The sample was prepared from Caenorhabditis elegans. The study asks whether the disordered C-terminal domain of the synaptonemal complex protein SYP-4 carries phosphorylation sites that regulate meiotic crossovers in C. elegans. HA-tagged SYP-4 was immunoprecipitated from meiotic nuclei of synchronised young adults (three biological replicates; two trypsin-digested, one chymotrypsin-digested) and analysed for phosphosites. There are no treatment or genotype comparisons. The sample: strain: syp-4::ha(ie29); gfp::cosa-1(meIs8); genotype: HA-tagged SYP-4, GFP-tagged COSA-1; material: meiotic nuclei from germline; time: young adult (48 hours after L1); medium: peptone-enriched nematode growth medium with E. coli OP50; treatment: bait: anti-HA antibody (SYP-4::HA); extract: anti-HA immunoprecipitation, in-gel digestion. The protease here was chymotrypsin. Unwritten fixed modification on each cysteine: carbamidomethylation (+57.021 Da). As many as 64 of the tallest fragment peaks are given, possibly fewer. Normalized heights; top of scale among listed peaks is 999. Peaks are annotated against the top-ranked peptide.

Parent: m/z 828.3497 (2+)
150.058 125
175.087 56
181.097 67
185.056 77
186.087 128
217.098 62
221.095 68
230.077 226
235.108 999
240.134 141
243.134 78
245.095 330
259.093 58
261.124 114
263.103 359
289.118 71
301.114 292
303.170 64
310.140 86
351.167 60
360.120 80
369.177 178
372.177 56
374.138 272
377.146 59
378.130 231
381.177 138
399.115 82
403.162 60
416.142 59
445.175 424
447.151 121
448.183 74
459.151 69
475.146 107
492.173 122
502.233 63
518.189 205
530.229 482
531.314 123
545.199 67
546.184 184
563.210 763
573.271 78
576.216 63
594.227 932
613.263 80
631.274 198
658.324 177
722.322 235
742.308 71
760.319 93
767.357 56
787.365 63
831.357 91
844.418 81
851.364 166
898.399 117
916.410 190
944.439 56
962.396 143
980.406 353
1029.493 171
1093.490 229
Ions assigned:
* 150.058 = y1 +M
* 221.095 = y2 +A
* 594.227 = y5 +PM[Oxidation]E
* 722.322 = y6 +K
* 851.364 = y7 +E
* 980.406 = y8 +E
* 1093.490 = y9 +I
* 263.103 = b2 +DF
* 378.130 = b3 +D
* 492.173 = b4 +N
* 563.210 = b5 +A
* 530.229 = y5-CH4SO
* 576.216 = y5-H2O
* 658.324 = y6-CH4SO
* 787.365 = y7-CH4SO
* 916.410 = y8-CH4SO
* 962.396 = y8-H2O
* 1029.493 = y9-CH4SO
* 631.274 = y11-NH3++
* 245.095 = b2-H2O
* 360.120 = b3-H2O
* 475.146 = b4-NH3
* 545.199 = b5-H2O
* 546.184 = b5-NH3
* 235.108 = a2
* 186.087 = internal-NA
* 230.077 = internal-DN
* 243.134 = internal-IE
* 259.093 = internal-EE
* 301.114 = internal-DNA
* 372.177 = internal-IEE
* 374.138 = internal-PM[Oxidation]E
* 377.146 = internal-FDN
* 445.175 = internal-PM[Oxidation]EA
* 448.183 = internal-FDNA
* 502.233 = internal-EKPM[Oxidation]
Putative peptide: DFDNAIEEKPM[Oxidation]EAM
Posterior probability: 0.99
Also possible: nothing close
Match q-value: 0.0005; Source protein: Probable rRNA-processing protein EBP2 homolog (C18A3.3, Q09958); Specificity: one end was not made by the enzyme; Order taken from the database: D1-F2, P10-E12